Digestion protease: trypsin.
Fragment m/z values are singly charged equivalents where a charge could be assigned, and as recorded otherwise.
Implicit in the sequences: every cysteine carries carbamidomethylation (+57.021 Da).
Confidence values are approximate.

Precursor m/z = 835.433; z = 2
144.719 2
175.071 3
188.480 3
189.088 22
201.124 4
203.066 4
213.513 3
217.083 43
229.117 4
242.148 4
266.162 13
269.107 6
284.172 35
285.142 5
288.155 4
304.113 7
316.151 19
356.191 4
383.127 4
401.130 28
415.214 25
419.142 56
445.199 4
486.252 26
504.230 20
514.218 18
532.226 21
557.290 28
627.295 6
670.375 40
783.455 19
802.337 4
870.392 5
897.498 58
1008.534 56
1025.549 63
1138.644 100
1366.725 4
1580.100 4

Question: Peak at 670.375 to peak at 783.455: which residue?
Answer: Measured gap 113.080 versus residue mass 113.084: a match to leucine or isoleucine (L/I).

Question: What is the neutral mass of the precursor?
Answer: 1668.851 Da [(m/z − 1.00728) × 2].

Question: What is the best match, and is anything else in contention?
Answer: SESDILQNILAAMHK
ID confidence: 99%
Runners-up: none found

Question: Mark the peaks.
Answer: 175.071 = internal-SD-CO, 189.088 = a2, 201.124 = internal-DI-CO, 203.066 = internal-SD, 217.083 = b2, 229.117 = internal-DI, 242.148 = internal-LQ, 266.162 = y2-H2O, 269.107 = internal-MH, 284.172 = y2, 304.113 = b3, 316.151 = internal-SDI, 356.191 = internal-LQN, 401.130 = b4-H2O, 415.214 = y3, 419.142 = b4, 486.252 = y4, 504.230 = a5, 514.218 = b5-H2O, 532.226 = b5, 557.290 = y5, 627.295 = b6-H2O, 670.375 = y6, 783.455 = y7, 870.392 = b8-NH3, 897.498 = y8, 1008.534 = y9-NH3, 1025.549 = y9, 1138.644 = y10

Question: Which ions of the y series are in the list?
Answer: y2, y3, y4, y5, y6, y7, y8, y9 and y10.

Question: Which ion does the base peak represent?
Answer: Identity of m/z 1138.644: y10 - the last 10 residues (LQNILAAMHK), charge 1+.

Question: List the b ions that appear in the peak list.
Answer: b2, b3, b4 and b5.